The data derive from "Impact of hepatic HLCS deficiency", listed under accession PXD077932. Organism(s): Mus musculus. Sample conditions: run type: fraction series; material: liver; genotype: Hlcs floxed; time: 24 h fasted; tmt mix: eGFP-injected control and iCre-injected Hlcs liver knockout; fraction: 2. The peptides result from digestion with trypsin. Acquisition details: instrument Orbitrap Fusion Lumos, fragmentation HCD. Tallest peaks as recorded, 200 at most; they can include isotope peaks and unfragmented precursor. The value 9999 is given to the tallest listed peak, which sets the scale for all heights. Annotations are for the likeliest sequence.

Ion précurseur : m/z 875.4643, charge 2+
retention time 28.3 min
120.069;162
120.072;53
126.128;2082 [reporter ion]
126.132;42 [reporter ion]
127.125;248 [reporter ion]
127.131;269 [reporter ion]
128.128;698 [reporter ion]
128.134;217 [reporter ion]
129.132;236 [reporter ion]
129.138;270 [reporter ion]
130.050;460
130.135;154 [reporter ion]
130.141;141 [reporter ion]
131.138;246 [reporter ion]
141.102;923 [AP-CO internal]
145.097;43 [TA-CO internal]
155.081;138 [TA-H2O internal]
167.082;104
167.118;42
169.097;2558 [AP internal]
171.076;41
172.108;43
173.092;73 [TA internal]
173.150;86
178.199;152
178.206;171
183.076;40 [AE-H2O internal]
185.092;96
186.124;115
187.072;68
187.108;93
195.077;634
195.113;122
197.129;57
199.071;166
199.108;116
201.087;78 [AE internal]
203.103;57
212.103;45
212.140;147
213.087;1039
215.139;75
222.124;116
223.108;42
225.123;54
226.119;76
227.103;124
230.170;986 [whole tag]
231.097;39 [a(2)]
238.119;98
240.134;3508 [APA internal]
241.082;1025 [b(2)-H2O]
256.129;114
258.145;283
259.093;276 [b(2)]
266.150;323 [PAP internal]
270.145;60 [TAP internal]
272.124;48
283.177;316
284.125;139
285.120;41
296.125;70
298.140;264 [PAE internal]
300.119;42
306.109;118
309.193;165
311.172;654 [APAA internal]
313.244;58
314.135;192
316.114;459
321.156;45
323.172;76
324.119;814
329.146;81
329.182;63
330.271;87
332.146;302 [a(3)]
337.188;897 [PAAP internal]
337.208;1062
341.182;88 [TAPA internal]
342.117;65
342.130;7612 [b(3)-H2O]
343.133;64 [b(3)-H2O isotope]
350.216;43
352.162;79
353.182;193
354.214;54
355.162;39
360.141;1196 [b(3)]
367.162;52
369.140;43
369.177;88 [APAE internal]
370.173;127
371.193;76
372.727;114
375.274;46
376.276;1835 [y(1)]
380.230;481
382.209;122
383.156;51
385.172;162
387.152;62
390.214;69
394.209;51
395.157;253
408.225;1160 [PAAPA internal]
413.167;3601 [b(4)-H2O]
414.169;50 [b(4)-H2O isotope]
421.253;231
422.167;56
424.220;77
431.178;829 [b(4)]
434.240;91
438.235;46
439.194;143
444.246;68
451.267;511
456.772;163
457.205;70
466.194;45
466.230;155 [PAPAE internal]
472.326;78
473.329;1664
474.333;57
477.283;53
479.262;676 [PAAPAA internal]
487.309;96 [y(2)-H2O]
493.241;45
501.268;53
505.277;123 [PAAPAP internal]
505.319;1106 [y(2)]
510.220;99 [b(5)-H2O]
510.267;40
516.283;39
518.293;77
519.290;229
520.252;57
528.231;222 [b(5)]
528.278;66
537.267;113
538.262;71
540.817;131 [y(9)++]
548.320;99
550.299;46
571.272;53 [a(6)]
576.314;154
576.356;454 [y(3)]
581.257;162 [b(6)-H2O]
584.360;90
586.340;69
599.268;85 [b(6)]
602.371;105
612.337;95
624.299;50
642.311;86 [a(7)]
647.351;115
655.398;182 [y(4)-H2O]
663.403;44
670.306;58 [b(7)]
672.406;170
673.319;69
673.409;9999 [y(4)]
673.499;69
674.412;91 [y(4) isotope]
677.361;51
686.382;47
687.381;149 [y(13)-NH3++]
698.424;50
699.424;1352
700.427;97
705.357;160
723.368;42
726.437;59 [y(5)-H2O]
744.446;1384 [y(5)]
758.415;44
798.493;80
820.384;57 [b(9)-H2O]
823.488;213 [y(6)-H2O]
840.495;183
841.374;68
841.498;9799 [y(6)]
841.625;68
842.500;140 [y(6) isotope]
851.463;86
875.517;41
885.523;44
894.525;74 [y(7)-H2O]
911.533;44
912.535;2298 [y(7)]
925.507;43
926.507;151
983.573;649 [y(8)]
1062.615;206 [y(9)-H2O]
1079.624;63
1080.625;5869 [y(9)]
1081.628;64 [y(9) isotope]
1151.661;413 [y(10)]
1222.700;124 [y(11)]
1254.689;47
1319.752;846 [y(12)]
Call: (ac)-SETAPAAPAAPAPAEK(tmt) (confidence 99%)
PTMs: acetylation on the N-terminus and a TMT 6/10/11-plex tag on K16
Chemical formula: C74[13C]4H125N18[15N]O26
Monoisotopic mass: 1748.9148 Da
Intensity explained: 78%
Bond coverage: 14 of 15
From protein: Histone H1.4 (H1-4, P43274)
Protein's organism: Mus musculus